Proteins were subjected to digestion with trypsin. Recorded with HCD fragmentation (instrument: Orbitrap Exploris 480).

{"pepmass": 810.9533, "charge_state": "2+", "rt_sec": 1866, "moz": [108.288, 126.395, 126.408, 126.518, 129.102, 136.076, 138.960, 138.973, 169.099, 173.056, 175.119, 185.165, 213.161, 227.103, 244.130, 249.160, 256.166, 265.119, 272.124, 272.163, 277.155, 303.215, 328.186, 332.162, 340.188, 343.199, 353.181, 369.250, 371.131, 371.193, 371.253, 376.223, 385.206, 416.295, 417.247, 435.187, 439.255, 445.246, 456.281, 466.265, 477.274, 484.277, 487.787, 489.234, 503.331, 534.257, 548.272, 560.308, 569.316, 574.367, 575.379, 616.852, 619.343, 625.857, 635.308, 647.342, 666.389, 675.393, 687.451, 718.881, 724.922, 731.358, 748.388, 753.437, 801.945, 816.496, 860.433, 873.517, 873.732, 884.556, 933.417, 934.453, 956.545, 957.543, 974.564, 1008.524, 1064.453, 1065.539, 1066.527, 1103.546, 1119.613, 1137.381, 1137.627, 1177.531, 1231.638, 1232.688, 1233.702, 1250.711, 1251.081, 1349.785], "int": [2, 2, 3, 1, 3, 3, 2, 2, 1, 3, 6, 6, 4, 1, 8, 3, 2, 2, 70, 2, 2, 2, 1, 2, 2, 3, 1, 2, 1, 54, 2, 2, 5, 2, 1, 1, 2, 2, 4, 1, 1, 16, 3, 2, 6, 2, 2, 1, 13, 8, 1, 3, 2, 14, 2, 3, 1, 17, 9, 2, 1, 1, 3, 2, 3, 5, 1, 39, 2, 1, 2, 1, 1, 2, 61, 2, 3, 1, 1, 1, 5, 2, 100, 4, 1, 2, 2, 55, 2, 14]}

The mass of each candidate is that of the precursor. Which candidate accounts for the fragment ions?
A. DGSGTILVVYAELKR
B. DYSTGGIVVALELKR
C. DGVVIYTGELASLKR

Option C. How many b and y ions match? 6 for A, 4 for B and 25 for C.

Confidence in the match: very strong
Peak annotations:
mz,ion
175.119,y1
303.215,y2
416.295,y3
503.331,y4
574.367,y5
687.451,y6
816.496,y7
873.517,y8
974.564,y9
487.787,y9(2+)
1137.627,y10
569.316,y10(2+)
1250.711,y11
625.857,y11(2+)
1349.785,y12
675.393,y12(2+)
724.922,y13(2+)
753.437,y14(2+)
173.056,b2
272.124,b3
371.193,b4
484.277,b5
647.342,b6
748.388,b7
934.453,b9
956.545,y9-H2O
957.543,y9-NH3
1119.613,y10-H2O
560.308,y10-H2O(2+)
616.852,y11-H2O(2+)
666.389,y12-H2O(2+)
353.181,b4-H2O
466.265,b5-H2O
244.130,a3
343.199,a4
456.281,a5
619.343,a6
801.945,p-H2O(2+)
185.165,internal-VI-CO
213.161,internal-VI
249.160,internal-IY-CO
256.166,internal-GVV
265.119,internal-YT
272.163,internal-LAS
277.155,internal-IY
369.250,internal-GVVI
376.223,internal-VIY
477.274,internal-VIYT
136.076,imm Y